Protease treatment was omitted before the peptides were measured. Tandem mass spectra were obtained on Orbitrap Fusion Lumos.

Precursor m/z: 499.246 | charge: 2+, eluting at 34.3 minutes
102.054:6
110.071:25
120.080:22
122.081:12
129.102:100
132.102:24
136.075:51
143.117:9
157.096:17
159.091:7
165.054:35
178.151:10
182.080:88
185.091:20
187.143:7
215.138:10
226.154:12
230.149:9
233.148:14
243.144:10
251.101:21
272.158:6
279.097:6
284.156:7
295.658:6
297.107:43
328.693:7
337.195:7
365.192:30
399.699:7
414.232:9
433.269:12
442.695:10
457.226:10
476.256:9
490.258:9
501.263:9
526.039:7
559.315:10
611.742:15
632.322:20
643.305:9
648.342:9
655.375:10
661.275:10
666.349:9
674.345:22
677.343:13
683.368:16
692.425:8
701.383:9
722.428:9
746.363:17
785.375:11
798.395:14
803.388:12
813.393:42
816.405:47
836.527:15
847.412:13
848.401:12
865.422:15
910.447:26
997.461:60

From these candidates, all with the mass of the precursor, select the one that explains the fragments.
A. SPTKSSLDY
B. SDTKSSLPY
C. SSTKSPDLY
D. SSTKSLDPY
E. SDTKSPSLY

Choose A, SPTKSSLDY. Matches (b and y ions) = 9 for A, 3 for B, 3 for C, 3 for D and 3 for E.

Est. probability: 99%
Ions assigned:
y1: 182.08
y2: 297.11
y7: 813.39
y8: 910.45
b2: 185.09
b4: 414.23
b5: 501.26
b7: 701.38
b8: 816.41
y2-H2O: 279.10
b7-H2O: 683.37
b8-H2O: 798.40
b8-H2O++: 399.70
a2: 157.10
imm. Y: 136.08